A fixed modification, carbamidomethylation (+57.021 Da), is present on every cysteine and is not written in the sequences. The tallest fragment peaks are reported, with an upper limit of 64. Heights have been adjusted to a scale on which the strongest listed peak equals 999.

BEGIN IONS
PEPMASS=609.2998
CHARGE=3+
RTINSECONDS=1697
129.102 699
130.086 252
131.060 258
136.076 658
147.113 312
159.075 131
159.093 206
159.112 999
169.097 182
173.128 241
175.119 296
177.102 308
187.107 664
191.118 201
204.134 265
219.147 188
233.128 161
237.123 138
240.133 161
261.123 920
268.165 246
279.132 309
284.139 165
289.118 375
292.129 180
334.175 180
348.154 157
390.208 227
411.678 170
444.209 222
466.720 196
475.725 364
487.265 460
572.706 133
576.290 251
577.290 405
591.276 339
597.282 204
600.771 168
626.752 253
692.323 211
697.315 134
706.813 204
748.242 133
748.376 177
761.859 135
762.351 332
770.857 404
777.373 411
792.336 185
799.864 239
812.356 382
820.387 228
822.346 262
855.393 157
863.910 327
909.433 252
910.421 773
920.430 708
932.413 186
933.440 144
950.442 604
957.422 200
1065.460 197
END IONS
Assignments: -
What it could be: unknown
Measured neutral mass: 1824.878 Da

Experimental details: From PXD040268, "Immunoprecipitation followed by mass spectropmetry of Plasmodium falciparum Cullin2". Organism(s): Plasmodium falciparum 3D7. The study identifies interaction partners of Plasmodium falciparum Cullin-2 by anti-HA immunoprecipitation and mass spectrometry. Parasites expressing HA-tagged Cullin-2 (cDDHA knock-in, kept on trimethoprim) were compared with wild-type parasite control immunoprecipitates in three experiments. Conditions of this sample: material: asexual blood-stage parasites (saponin-isolated); genotype: PfCullin-2-cDDHA knock-in (HA-tagged); treatment: bait PfCullin-2-HA; extract: anti-HA immunoprecipitate. The sample was digested using trypsin. The measurements used Q Exactive HF as the mass spectrometer and HCD for fragmentation.